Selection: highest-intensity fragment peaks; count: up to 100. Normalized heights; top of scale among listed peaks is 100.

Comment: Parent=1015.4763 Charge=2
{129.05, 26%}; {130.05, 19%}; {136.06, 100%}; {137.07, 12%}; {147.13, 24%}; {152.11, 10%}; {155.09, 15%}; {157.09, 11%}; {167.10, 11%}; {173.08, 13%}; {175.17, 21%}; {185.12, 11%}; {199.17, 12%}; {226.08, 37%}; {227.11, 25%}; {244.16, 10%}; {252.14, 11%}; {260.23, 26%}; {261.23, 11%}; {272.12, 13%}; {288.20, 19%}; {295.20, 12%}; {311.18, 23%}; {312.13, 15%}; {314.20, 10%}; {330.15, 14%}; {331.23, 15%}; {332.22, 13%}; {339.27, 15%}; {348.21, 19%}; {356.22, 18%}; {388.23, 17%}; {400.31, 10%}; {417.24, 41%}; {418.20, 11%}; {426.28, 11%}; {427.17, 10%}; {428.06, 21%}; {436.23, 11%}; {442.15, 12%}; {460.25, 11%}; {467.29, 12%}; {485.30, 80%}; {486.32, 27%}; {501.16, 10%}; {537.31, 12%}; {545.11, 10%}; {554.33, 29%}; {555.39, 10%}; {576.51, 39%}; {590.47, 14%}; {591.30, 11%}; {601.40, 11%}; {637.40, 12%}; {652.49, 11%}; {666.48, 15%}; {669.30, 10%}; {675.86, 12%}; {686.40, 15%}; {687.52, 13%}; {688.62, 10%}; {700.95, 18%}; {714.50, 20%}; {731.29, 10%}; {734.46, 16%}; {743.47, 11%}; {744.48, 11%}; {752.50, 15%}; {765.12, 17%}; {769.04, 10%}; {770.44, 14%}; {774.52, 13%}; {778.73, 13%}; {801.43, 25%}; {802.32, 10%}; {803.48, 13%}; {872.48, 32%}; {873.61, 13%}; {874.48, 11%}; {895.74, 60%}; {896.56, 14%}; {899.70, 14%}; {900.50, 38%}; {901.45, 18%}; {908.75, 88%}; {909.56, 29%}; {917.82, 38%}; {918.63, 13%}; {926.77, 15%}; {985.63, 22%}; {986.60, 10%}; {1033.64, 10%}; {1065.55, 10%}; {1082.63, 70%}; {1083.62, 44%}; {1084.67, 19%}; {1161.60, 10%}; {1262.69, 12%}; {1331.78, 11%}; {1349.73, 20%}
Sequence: MERPSISVIS(ph)PTS(ph)PGALK, probability 90%; else MERPSISVIS(ph)PT(ph)SPGALK, probability 10%
The peaks do not settle the modification site.
Matched intensity: 31%
Bond coverage: 11 of 17
Species: Mus musculus
Measured neutral mass: 2028.938 Da
Stretches of unproven order: M1-R3, P4-S5, I9-T12
Peak labels for the leading candidate: y5 at 485.30, b10-H3PO4 at 1082.63, b10-H3PO4+i at 1083.62, b3 at 417.24, b8 at 900.50, a8 at 872.48, y6-H3PO4 at 554.33, y2 at 260.23, b7 at 801.43, y1 at 147.13, b6 at 714.50, b8+i at 901.45, y4 at 388.23, y3 at 331.23, a6 at 686.40, y8-H3PO4 at 752.50, y5-H2O at 467.29, y6 at 652.49, y13-H3PO4 at 1331.78, b3+i at 418.20, b5 at 601.40, y6-H3PO4+i at 555.39, y3-NH3 at 314.20, b7+i at 802.32

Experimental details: Sample from Mus musculus. The measurements were made on Orbitrap Fusion Lumos. Low-resolution MS/MS; allow 0.5 m/z on fragment masses.